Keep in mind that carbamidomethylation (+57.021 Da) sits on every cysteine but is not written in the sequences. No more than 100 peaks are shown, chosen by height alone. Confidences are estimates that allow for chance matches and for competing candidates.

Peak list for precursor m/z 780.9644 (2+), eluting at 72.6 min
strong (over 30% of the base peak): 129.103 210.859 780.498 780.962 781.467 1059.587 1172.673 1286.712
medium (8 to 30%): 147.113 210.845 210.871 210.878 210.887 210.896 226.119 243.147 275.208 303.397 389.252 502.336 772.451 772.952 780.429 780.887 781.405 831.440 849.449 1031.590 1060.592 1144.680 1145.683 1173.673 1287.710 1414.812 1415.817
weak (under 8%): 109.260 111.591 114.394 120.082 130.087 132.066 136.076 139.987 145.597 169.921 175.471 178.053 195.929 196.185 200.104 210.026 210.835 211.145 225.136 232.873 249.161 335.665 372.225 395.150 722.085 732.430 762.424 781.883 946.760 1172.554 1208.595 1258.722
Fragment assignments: 780.962: parent++; 781.467: parent++ isotope; 129.103: y1-H2O; 1059.587: b9; 1172.673: b10; 1286.712: b11; 147.113: y1; 243.147: internal NK; 1144.680: y10-H2O; 1173.673: b10 isotope; 389.252: y3; 849.449: b7; 1031.590: a9; 1060.592: b9 isotope; 1287.710: b11 isotope; 275.208: y2; 502.336: y4; 772.451: parent-NH3++; 1414.812: b12; 1415.817: b12 isotope; 772.952: parent-NH3++ isotope; 1145.683: y10-H2O isotope; 831.440: b7-H2O; 136.076: immonium Y; 1258.722: a11; 762.424: b6; 372.225: y3-NH3; 130.087: y1-NH3; 211.145: internal PI
Ranking:
1. LREYVTSPIINKK [99%]
PTMs: none | Formula: C71H121N19O20 | Monoisotopic mass: 1559.9035 Da | Mass error: +6.9 ppm | Bond coverage: 6 of 12 | Taxon: Drosophila melanogaster | Residues the ladder does not order: L1-T6, P8-I9

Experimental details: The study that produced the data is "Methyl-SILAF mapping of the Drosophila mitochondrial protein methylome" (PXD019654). The sample comes from Drosophila melanogaster. Larvae grown on holidic food with light or isotope-labelled serine; total larval proteins reduced, alkylated, trypsin-digested, desalted on C18; LC-MS/MS on Q Exactive HF. Peptides were produced with trypsin as the protease. For these spectra the fragmentation method was HCD.